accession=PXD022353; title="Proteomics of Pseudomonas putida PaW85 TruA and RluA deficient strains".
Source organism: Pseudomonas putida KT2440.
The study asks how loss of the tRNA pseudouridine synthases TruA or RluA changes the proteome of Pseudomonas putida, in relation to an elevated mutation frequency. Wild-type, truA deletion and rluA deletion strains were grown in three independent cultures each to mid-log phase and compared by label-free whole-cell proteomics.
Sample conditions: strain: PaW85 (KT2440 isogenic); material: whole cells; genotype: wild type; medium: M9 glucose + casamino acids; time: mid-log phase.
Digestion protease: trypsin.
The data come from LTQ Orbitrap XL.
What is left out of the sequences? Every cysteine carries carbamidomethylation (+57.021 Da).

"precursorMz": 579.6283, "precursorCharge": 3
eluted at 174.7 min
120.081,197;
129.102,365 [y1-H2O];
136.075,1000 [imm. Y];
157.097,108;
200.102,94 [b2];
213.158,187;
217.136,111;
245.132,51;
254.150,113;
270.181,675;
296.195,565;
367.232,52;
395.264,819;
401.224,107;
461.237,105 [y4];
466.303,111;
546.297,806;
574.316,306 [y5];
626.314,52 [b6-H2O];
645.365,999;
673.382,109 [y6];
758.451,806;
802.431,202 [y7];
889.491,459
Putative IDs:
  AQTETLYQEVLDAQK (confidence 90%)
Modifications: none | Elemental formula: C75H121N19O28 | Calculated monoisotopic mass: 1735.8628 Da | Mass error: +0.1 ppm | Explained intensity: 27% | Organism: Pseudomonas putida
Probably co-isolated: GVLMLVSLNGR (2+, m/z 579.84): 157.097: b2 | 270.181: b3 | 546.297: y5 | 645.365: y6 | 758.451: y7 | 889.491: y8